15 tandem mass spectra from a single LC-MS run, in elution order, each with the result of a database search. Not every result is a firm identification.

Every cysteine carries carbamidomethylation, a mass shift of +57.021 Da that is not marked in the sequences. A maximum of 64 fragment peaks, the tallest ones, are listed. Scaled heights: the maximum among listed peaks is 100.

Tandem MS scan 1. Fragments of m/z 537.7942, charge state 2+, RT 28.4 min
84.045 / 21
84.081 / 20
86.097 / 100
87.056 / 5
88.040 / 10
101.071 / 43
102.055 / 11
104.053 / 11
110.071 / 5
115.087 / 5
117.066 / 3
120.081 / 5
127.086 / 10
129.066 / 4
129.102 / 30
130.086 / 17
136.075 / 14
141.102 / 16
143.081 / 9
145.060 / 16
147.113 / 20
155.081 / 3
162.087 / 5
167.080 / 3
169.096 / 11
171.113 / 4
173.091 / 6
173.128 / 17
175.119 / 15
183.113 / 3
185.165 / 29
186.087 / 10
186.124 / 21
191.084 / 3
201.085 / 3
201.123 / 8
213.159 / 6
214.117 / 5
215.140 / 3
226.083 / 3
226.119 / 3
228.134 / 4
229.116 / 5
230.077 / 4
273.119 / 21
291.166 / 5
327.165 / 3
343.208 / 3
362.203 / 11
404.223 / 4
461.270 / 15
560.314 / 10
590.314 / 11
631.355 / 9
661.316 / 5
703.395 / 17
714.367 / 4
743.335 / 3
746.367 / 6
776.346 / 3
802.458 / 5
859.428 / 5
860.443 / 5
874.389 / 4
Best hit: SGQVLEVAGSK (prob. 0.99)
Mods: none; Protein match: ATPase F1/V1/A1 complex alpha/beta subunit N-terminal domain-containing protein (PANT1444_LOCUS3518, A0A7S0HCX8); Observed mass: 1073.574 Da
Peak assignments:
  86.097 immonium L/I
  101.071 immonium Q
  129.102 y1-H2O
  273.119 b3
  84.045 immonium E-H2O
  84.081 immonium K-NH3
  147.113 y1
  130.086 y1-NH3
  703.395 y7
  145.060 b2
  461.270 y5
  590.314 y6
  362.203 y4
  102.055 immonium E
  802.458 y8
  291.166 y3
  228.134 int(VAG)
  117.066 a2

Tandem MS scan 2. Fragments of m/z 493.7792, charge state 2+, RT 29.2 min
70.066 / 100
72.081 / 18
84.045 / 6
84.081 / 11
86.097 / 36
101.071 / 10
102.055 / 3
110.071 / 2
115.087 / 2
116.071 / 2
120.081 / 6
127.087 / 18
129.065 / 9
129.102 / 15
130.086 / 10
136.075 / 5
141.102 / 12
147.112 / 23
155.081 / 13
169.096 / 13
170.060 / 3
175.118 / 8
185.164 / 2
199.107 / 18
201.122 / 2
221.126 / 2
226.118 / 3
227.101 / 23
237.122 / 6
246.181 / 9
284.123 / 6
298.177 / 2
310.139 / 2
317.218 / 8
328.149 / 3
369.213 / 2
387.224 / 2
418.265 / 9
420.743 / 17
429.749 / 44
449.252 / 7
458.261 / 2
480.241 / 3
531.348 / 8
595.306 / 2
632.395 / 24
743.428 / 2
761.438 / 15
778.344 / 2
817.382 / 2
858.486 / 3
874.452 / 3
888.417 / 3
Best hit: AGPETITAVK (prob. 0.99)
Mods: none; Observed mass: 985.544 Da
Peak assignments:
  70.066 immonium P
  429.749 y8++
  86.097 immonium L/I
  632.395 y6
  227.101 int(PE)
  147.112 y1
  199.107 int(PE-CO)
  72.081 immonium V
  127.087 int(GP-CO)
  420.743 y8-H2O++
  129.102 y1-H2O
  761.438 y7
  155.081 int(GP)
  84.081 immonium K-NH3
  101.071 a2
  130.086 y1-NH3
  418.265 y4
  129.065 b2
  246.181 y2
  531.348 y5
  317.218 y3
  449.252 y9-H2O++
  284.123 int(GPE)
  84.045 immonium E-H2O
  328.149 int(PET)
  102.055 immonium E
  226.118 b3
  858.486 y8
  310.139 int(PET-H2O)
  387.224 int(TITA)
  458.261 y9++
  743.428 y7-H2O

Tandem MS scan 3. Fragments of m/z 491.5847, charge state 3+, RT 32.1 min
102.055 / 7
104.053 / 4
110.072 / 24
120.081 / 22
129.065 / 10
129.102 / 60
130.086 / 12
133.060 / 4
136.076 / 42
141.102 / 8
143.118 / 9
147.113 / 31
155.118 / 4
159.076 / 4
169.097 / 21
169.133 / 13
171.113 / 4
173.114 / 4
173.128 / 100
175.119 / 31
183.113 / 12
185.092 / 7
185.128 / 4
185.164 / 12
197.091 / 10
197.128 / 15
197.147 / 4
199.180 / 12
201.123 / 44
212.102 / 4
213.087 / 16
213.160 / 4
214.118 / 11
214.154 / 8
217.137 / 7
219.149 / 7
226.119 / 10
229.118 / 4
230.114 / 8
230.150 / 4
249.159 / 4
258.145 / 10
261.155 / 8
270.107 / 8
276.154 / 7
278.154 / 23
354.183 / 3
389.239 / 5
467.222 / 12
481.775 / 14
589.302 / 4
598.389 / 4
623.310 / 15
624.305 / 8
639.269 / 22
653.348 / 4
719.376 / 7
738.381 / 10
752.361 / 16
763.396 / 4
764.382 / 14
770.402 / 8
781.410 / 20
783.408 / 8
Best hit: VNPDGASLTKPDMK (prob. 0.90)
Mods: none; Protein match: Uncharacterized protein (PANT1444_LOCUS7932, A0A7S0HI29); Observed mass: 1471.732 Da
Peak assignments:
  129.102 y1-H2O
  147.113 y1
  278.154 y2
  130.086 y1-NH3
  214.118 b2
  197.091 y3++
  719.376 y6
  104.053 immonium M
  589.302 b12-H2O++

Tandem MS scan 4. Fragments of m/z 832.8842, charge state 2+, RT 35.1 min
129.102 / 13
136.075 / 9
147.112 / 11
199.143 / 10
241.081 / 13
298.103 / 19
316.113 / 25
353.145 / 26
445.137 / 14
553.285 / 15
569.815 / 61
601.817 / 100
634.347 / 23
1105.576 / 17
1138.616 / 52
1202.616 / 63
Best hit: EEGM[+15.9949]PPGM[+15.9949]VAPYQVK (prob. 0.90)
Mods: oxidation on M4 and oxidation on M8; Protein match: CobW C-terminal domain-containing protein (PANT1444_LOCUS19898, A0A7S0NEY4); Observed mass: 1663.754 Da
Peak assignments:
  601.817 y11++
  1202.616 y11
  569.815 y11-CH4SO++
  1138.616 y11-CH4SO
  316.113 b3
  634.347 y5
  298.103 b3-H2O
  1105.576 y10
  553.285 y10++
  445.137 b4-H2O
  241.081 b2-H2O
  129.102 y1-H2O
  147.112 y1
  136.075 immonium Y

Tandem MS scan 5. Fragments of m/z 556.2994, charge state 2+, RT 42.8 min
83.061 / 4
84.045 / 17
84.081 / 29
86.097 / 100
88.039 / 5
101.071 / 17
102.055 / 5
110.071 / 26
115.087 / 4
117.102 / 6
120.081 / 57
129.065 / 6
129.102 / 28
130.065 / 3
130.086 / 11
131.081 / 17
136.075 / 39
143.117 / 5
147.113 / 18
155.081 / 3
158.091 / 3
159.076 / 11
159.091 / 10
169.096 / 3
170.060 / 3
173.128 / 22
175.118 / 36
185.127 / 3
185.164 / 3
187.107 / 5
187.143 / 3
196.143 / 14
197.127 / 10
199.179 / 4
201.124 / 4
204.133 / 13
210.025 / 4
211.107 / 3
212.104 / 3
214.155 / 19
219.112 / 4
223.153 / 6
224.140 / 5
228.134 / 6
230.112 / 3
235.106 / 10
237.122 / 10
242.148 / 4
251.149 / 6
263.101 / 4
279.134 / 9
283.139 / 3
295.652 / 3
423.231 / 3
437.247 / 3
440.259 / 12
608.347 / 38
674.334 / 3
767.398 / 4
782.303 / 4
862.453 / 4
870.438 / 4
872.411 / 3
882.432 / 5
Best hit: QIFDPAPPAR (prob. 0.90)
Mods: none; Protein match: RNA helicase (PANT1444_LOCUS8808, A0A7S0EJ64); Observed mass: 1110.584 Da
Peak assignments:
  86.097 immonium L/I
  120.081 immonium F
  608.347 y6
  175.118 y1
  214.155 a2
  101.071 a1
  84.045 immonium Q-NH3
  440.259 y4
  235.106 int(FD-CO)
  224.140 b2-H2O
  88.039 immonium D
  870.438 y8
  242.148 b2
  263.101 int(FD)
  169.096 int(PA)
  423.231 y4-NH3
  158.091 y1-NH3

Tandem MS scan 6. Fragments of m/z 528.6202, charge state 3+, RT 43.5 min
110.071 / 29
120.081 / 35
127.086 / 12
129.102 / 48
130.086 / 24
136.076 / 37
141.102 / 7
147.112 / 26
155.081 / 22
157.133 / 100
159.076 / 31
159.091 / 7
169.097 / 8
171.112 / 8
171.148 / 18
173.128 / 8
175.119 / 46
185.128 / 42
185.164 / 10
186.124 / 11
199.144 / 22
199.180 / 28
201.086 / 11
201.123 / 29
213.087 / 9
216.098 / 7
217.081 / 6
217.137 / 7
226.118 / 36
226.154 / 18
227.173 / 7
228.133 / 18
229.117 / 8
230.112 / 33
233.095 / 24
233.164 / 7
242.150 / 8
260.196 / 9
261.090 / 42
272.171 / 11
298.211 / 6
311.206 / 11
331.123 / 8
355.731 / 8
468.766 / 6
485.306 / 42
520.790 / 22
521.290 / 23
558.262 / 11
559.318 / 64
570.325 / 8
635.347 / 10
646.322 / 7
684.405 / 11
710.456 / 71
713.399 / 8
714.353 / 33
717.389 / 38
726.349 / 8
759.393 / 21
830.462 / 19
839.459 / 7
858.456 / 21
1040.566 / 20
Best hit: ALMEVSQDPKPQIK (prob. 0.99)
Mods: none; Observed mass: 1582.839 Da
Peak assignments:
  157.133 a2
  710.456 y6
  129.102 y1-H2O
  485.306 y4
  185.128 b2
  147.112 y1
  130.086 y1-NH3
  521.290 y9++ M+1
  520.790 y9++
  1040.566 y9
  260.196 y2
  570.325 y10++
  331.123 int(SQD)
  355.731 y6++
  468.766 y8-NH3++

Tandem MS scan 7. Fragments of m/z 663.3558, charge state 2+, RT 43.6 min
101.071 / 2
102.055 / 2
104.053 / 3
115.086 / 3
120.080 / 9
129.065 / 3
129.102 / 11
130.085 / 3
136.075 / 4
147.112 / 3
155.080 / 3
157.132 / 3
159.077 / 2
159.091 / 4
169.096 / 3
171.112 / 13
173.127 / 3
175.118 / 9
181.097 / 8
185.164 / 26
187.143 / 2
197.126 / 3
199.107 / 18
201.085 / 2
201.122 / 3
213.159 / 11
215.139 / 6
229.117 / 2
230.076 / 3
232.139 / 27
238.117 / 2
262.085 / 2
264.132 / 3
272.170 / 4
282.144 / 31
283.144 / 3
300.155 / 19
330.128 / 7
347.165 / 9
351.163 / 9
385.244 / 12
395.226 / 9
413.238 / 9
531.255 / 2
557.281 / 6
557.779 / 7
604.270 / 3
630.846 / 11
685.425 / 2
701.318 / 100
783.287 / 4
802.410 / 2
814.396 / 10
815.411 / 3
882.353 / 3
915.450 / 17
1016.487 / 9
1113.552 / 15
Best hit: LVPTTLPAADDGR (prob. 0.99)
Mods: none; Protein match: diaminopimelate epimerase (PANT1444_LOCUS12399, A0A7S0ETS4); Observed mass: 1324.697 Da
Peak assignments:
  701.318 y7
  282.144 int(PTT-H2O)
  232.139 y2
  185.164 a2
  300.155 int(PTT)
  199.107 int(PT)
  915.450 y9
  1113.552 y11
  171.112 int(PT-CO)
  213.159 b2
  814.396 y8
  347.165 y3
  413.238 int(PTTL)
  1016.487 y10
  351.163 y7++
  175.118 y1
  181.097 int(PT-H2O)
  557.779 y11++ M+1
  215.139 int(TL)
  557.281 y11++
  169.096 int(PA)
  197.126 int(VP)
  604.270 y6
  187.143 int(TL-CO)

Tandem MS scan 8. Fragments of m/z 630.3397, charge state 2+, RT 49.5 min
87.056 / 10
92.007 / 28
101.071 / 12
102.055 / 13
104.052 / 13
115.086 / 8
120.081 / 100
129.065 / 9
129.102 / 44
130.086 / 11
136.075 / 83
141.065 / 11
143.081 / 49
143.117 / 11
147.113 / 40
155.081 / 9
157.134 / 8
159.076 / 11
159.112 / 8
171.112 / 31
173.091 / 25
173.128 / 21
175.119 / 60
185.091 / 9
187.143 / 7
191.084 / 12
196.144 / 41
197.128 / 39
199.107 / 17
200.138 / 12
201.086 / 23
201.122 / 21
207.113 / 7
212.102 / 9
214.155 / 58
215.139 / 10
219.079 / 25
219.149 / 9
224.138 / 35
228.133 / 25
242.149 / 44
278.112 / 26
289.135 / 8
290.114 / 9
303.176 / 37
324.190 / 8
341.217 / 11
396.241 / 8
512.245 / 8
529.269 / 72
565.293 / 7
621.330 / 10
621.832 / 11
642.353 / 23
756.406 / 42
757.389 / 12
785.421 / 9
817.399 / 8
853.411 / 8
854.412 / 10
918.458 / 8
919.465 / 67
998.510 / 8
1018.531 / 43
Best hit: QLVYNLPEQR (prob. 0.99)
Mods: none; Protein match: CCT-beta (PANT1444_LOCUS19259, A0A7S0NE50); Observed mass: 1258.665 Da
Peak assignments:
  136.075 immonium Y
  529.269 y4
  919.465 y7
  175.119 y1
  214.155 a2
  242.149 b2
  1018.531 y8
  756.406 y6
  303.176 y2
  224.138 b2-H2O
  278.112 int(YN)
  228.133 int(NL)
  642.353 y5
  102.055 immonium E
  101.071 a1
  200.138 int(NL-CO)
  341.217 b3
  621.832 precursor-NH3++
  621.330 precursor-H2O++
  87.056 immonium N
  512.245 y4-NH3
  324.190 b3-NH3

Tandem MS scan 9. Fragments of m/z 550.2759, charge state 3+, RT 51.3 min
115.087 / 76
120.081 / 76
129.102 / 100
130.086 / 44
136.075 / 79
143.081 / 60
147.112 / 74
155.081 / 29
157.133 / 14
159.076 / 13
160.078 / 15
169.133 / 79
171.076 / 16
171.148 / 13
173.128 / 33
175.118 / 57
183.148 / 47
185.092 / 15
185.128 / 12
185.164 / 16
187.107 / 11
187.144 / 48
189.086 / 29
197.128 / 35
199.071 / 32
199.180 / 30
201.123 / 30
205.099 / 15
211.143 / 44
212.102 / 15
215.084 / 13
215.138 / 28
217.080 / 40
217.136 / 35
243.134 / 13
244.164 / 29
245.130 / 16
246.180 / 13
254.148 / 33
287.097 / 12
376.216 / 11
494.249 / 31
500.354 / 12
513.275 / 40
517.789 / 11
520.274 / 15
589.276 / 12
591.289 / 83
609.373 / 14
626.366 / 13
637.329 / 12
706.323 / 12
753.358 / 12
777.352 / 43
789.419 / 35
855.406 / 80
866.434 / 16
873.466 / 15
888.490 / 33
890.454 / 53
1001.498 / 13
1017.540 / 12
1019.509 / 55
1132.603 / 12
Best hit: AASEGTIETYIHTGAK (prob. 0.99)
Mods: none; Protein match: Elongation factor Ts (PANT1444_LOCUS9675, A0A7S0EL87); Observed mass: 1647.806 Da
Peak assignments:
  129.102 y1-H2O
  136.075 immonium Y
  115.087 a2
  147.112 y1
  143.081 b2
  1019.509 y9
  130.086 y1-NH3
  513.275 y5
  789.419 y7
  201.123 y2-NH3
  212.102 b3-H2O
  1001.498 y9-H2O
  626.366 y6
  1132.603 y10
  637.329 y12-NH3++
  376.216 y4

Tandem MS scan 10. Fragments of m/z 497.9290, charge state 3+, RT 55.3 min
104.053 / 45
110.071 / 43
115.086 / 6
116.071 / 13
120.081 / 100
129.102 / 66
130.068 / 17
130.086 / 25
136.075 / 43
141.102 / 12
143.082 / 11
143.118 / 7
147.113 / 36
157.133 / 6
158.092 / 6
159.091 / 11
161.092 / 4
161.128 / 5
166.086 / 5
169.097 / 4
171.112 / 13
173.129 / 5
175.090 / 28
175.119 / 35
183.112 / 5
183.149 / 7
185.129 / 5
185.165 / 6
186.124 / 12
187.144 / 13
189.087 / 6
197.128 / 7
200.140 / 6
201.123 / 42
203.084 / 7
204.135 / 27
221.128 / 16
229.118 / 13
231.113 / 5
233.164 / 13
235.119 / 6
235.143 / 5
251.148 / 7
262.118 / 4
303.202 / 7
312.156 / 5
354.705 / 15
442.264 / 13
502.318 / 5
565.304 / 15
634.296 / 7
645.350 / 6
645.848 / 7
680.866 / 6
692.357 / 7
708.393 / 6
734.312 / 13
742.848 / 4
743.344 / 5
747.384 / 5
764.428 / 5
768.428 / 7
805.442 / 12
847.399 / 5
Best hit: MAGVDHIHAGTVVGK (prob. 0.90)
Mods: none; Protein match: Ribulose bisphosphate carboxylase large chain (rbcL, G9FID8); Observed mass: 1490.765 Da
Peak assignments:
  129.102 y1-H2O
  104.053 immonium M
  110.071 immonium H
  147.113 y1
  175.090 a2
  204.135 y2
  130.086 y1-NH3
  186.124 y2-H2O
  303.202 y3
  645.848 y13++ M+1
  203.084 b2
  768.428 y8
  645.350 y13++
  680.866 y14++

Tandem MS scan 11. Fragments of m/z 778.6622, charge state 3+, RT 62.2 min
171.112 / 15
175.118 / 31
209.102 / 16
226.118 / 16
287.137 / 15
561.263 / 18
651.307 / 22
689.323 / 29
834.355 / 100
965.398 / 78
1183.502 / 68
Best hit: IGEVHDGGATMDWM[+15.9949]EQEQER (prob. 0.90)
Mods: oxidation on M14; Protein match: Tr-type G domain-containing protein (PANT1444_LOCUS1542, A0A7S0E1V7); Observed mass: 2332.965 Da
Peak assignments:
  965.398 y7
  1183.502 b12
  175.118 y1
  689.323 y5
  651.307 b6
  561.263 y4
  287.137 y2-NH3
  171.112 b2

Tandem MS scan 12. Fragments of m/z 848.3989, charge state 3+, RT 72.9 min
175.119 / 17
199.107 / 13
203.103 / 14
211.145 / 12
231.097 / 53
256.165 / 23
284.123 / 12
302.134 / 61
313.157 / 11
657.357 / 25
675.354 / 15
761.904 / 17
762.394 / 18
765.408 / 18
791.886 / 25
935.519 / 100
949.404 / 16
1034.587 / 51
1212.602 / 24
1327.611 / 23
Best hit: TEAVDSCSAGNTCGVVGIDQYIVK (prob. 0.60) / other (prob. 0.40)
Observed mass: 2542.175 Da
Peak assignments:
  935.519 y8
  302.134 b3
  231.097 b2
  1034.587 y9
  256.165 int(GVV)
  765.408 y6
  203.103 a2
  284.123 b3-H2O

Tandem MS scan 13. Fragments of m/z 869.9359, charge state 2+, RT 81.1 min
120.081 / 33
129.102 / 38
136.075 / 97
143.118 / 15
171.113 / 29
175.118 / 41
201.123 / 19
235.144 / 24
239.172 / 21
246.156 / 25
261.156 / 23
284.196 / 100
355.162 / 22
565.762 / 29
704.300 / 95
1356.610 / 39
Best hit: GILVPEPLTDPEDMGR (prob. 0.90)
Mods: none; Observed mass: 1737.857 Da
Peak assignments:
  284.196 b3
  704.300 y6
  175.118 y1
  1356.610 y12
  171.113 b2
  565.762 y10++
  143.118 a2

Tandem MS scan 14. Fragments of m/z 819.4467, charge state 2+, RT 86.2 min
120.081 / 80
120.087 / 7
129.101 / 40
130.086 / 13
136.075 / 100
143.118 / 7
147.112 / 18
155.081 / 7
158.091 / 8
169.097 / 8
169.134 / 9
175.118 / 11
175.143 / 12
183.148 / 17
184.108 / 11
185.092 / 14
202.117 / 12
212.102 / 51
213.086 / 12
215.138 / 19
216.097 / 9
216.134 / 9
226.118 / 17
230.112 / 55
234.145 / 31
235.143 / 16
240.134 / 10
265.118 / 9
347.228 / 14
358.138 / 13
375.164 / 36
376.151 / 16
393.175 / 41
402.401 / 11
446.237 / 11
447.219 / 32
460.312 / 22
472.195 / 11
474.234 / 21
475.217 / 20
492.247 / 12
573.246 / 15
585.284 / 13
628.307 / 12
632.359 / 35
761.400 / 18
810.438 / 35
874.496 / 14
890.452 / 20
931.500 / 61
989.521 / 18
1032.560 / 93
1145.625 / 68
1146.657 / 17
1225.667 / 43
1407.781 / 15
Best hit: unidentified
Observed mass: 1636.879 Da
A peptide near this m/z would explain some peaks: QTYVLTGIEGDLISK (2+), giving y1 147.112, b2 230.112, y2 234.145, y3 347.228, b3 393.175, y4 460.312, b4 492.247, y6 632.359, y7 761.400, y10 1032.560, y13 1407.781

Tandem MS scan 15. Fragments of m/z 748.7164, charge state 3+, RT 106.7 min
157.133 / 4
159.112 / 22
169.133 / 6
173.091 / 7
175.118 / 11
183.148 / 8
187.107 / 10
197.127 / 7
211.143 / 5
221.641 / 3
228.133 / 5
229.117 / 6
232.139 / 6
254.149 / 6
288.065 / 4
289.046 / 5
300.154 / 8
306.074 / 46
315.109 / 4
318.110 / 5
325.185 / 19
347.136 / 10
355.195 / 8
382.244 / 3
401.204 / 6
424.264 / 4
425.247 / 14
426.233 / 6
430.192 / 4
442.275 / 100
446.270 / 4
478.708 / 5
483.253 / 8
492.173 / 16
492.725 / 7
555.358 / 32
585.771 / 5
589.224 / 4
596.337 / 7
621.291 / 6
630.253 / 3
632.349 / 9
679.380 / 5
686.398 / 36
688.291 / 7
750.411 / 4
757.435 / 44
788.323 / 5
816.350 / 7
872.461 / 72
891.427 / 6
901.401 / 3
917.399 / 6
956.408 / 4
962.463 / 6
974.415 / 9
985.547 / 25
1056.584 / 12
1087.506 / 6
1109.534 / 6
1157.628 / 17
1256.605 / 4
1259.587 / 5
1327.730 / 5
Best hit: SVCEP[+15.9949]VQTGITAIDAMIPIGR (prob. 0.99)
Mods: oxidation on P5; Protein match: ATP synthase subunit alpha (atpA, G9FIC2); Observed mass: 2243.127 Da
Peak assignments:
  442.275 y4
  872.461 y8
  757.435 y7
  686.398 y6
  555.358 y5
  985.547 y9
  159.112 a2
  1157.628 y11
  425.247 y4-NH3
  1056.584 y10
  175.118 y1
  187.107 b2
  347.136 b3
  974.415 b9
  300.154 int(AID)
  183.148 int(IP-CO)
  816.350 b7
  688.291 b6
  173.091 int(TA)
  232.139 y2
  917.399 b8
  229.117 int(ID)
  1087.506 b10
  318.110 int(DAM)
  211.143 int(IP)
  228.133 int(VQ)
  1259.587 b12
  1327.730 y13
  589.224 b5
  956.408 b9-H2O
  424.264 y4-H2O
  221.641 y4++

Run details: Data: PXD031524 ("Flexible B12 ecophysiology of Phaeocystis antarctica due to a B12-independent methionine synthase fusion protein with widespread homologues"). The sample originates from Phaeocystis antarctica. enzyme=trypsin. Spectrometer: Q Exactive.